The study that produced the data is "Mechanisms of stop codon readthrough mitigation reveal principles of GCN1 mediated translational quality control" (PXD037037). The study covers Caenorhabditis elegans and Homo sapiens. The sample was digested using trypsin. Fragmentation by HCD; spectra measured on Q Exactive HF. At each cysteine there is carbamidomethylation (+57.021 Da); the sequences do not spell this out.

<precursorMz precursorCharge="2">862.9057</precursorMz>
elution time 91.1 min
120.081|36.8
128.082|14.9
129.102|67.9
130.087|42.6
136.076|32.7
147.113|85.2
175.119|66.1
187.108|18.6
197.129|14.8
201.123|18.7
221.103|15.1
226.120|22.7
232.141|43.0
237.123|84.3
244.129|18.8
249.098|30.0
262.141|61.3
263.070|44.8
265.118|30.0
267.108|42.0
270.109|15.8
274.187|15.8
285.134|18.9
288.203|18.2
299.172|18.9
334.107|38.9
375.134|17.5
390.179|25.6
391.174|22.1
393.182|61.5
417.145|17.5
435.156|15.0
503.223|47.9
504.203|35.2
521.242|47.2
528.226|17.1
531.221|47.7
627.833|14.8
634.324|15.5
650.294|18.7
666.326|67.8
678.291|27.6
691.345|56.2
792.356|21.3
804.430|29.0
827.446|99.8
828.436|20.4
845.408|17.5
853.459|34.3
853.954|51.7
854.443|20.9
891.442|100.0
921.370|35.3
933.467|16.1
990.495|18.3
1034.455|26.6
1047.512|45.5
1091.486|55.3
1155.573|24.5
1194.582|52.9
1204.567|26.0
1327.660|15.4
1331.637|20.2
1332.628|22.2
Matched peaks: 120.08 = imm. F; 129.10 = y(1)-H2O; 130.09 = y(1)-NH3; 136.08 = imm. Y; 147.11 = y(1); 237.12 = a(2); 244.13 = y(2)-H2O; 249.10 = internal-EH-H2O; 262.14 = y(2); 265.12 = b(2); 267.11 = internal-EH; 285.13 = internal-HF; 299.17 = internal-GIQ; 375.13 = internal-QMD; 393.18 = y(3); 503.22 = y(4)-H2O; 521.24 = y(4); 531.22 = b(4); 634.32 = y(5); 650.29 = a(5); 666.33 = y(11)++; 678.29 = b(5); 691.35 = y(6); 804.43 = y(7); 921.37 = b(7); 933.47 = y(8); 1034.46 = b(8); 1047.51 = y(9); 1091.49 = b(9); 1194.58 = y(10); 1204.57 = b(10); 1331.64 = y(11); 1332.63 = b(11)
Putative peptide: TYEHFNEIGIQMDK (confidence 99%)
Monoisotopic mass: 1723.7876 Da; Error: +5.4 ppm; Matched intensity: 59%; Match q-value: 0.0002; Species: Caenorhabditis elegans; Order not fixed by the main ion series: T1-Y2